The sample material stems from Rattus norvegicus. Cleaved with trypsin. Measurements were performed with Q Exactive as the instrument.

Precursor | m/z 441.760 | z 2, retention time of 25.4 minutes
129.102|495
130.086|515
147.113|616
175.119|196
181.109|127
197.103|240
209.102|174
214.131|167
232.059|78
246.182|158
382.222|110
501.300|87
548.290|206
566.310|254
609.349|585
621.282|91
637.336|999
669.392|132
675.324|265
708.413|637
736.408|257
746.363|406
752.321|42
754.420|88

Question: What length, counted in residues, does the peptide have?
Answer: The peptide is 9 residues long.

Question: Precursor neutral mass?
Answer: Subtract 1.00728 from the m/z and multiply the result by 2: 881.505 Da.

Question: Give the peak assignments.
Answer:
* 147.113 = y1 +K
* 246.182 = y2 +V
* 501.300 = y5 +PSA
* 669.392 = y7 +PA
* 214.131 = b2 +GR
* 382.222 = b4 +PA
* 566.310 = b6 +PS
* 637.336 = b7 +A
* 736.408 = b8 +V
* 129.102 = y1-H2O
* 130.086 = y1-NH3
* 197.103 = b2-NH3
* 548.290 = b6-H2O
* 609.349 = a7
* 708.413 = a8

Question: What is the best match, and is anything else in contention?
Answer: GRPAPSAVK [almost certain, 99%]